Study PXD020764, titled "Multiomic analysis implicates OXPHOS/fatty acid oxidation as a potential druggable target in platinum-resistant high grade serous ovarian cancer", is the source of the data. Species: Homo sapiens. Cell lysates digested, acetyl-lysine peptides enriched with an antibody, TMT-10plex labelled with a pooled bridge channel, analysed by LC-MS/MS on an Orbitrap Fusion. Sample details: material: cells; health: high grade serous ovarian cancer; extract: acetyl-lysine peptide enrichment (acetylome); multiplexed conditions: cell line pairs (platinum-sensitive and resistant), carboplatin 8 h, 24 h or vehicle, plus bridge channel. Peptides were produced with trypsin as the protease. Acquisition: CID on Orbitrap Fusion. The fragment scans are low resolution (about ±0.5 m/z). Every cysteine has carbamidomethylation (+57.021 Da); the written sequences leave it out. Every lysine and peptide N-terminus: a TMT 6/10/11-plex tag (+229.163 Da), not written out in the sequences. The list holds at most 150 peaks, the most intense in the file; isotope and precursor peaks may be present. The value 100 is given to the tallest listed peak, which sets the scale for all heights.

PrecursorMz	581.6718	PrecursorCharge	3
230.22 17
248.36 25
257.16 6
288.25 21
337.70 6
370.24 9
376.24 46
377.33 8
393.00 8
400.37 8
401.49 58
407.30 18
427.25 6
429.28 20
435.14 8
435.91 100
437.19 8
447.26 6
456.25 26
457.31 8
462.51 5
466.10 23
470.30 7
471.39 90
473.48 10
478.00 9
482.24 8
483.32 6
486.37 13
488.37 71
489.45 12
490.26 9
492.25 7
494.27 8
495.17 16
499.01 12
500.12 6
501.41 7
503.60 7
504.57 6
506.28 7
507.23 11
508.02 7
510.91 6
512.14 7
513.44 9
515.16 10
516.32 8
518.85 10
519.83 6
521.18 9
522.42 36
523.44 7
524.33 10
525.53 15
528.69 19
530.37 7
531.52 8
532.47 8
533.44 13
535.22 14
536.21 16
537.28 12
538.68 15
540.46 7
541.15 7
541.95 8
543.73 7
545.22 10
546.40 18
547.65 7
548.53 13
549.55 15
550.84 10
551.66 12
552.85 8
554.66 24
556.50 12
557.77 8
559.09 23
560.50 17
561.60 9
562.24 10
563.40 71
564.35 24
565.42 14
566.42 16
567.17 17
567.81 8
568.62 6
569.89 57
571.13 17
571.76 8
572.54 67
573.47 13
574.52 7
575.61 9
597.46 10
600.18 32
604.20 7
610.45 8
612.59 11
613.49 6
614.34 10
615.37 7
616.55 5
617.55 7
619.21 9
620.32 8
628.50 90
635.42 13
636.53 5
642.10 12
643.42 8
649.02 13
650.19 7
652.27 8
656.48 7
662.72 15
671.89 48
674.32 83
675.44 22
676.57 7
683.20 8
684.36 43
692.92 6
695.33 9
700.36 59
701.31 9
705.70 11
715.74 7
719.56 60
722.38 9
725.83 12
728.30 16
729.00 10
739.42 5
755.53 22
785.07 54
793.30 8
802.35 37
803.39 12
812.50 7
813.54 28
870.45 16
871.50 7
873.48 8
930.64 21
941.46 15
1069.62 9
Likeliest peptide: DILEIGAQWSILR - 99%
Formula: C77[13C]4H132N19[15N]O22; Matched intensity: 39%; Backbone bonds with an ion: 10 of 12; Measured neutral mass: 1741.994 Da
Peak assignments: 435.91 b6(2+), 628.50 b9(2+), 471.39 b7(2+), 674.32 y5, 488.37 y4, 719.56 b11-18(2+), 700.36 b4 or y12(2+), 401.49 y3, 785.07 b12(2+), 671.89 b10(2+), 802.35 y6, 522.42 y9(2+), 813.54 b5, 466.10 y8(2+), 675.44 y5 isotope, 930.64 y8, 288.25 y2, 870.45 b6, 941.46 b7, 803.39 y6 isotope, 489.45 y4 isotope, 1069.62 b8, 643.42 y11(2+), 873.48 y7, 871.50 b6 isotope, 470.30 y4-18